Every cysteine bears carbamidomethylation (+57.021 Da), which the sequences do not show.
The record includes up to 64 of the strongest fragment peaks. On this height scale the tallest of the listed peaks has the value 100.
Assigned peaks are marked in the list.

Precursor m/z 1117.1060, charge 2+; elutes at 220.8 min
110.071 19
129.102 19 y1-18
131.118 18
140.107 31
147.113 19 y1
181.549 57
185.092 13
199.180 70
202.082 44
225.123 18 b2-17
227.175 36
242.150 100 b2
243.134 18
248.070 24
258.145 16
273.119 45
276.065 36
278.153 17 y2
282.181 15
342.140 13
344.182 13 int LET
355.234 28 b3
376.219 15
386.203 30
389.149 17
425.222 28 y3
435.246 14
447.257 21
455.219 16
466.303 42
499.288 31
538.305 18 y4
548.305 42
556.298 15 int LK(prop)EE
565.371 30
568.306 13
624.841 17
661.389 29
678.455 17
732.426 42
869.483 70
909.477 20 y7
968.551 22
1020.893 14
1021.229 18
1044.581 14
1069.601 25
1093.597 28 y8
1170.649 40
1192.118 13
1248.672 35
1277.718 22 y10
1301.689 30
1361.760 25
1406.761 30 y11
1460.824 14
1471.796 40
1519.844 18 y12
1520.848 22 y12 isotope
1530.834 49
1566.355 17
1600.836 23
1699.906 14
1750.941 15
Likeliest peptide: LQLETEIEALK(prop)EELLFMK
Estimated probability: 90%
Other contenders: none in contention
Theoretical neutral mass: 2232.1963 Da
Precursor error: +0.5 ppm
Share of listed intensity explained: 24%
Bonds covered: 11 of 17
From protein: Keratin, type I cytoskeletal 18 (KRT18, P05783)
Residues: 197-214
Precursor neutral mass: 2232.197 Da
Order not fixed by the main ion series: L1-Q2, E4-E6, A9-L10, E12-L14

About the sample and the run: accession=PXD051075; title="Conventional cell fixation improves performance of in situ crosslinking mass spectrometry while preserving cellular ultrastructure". Species in the dataset: Escherichia coli and Homo sapiens. Experimental condition: strain: A549; material: cells; treatment: no fixation; dose: 1 mM labeling reagent; time: 30 min labeling; medium: Ham's F-12K with 10% FBS. Digestion of the proteins employed trypsin. Which instrument and fragmentation? Orbitrap Eclipse and HCD.